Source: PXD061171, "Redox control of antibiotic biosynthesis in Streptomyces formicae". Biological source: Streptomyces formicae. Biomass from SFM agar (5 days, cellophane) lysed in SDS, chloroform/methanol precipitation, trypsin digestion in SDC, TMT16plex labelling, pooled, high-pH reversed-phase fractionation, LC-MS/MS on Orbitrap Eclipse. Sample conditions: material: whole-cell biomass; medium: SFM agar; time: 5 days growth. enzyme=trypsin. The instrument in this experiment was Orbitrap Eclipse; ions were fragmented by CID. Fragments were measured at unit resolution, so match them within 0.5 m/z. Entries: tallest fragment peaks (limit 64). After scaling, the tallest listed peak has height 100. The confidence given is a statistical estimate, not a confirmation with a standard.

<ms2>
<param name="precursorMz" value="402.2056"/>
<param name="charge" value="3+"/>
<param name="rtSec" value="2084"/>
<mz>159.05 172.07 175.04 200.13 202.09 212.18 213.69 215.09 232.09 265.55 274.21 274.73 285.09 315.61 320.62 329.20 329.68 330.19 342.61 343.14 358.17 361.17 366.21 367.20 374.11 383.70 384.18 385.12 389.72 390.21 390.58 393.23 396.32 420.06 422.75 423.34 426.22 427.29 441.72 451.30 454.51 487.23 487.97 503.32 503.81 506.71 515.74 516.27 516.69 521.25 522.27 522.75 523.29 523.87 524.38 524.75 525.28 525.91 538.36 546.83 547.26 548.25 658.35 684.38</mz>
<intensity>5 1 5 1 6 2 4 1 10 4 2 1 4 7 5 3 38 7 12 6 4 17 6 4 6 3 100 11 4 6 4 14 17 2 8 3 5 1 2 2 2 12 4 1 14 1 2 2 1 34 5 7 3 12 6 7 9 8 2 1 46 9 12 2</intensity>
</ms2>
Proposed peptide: (tmtpro)-SEHWEGR
Chance of being right: 0.99
Modifications: a TMTpro tag on the N-terminus
Calculated monoisotopic mass: 1203.5957 Da
Bond coverage: 5 of 6
From protein: Transcriptional regulator, SARP family (KY5_4192c, A0A291QBN4)
Location: 804-810
Species: Streptomyces formicae
Assignments: y4 at 547.26; b3++ at 329.68; b2 at 521.25; y3 at 361.17; p-H2O+++ at 396.32; b5++ at 487.23; y5++ at 342.61; b3 at 658.35; y2 at 232.09; y4 M+1 at 548.25; b4++ at 422.75; imm(W) at 159.05; b2 M+1 at 522.27; y1 at 175.04; y5 at 684.38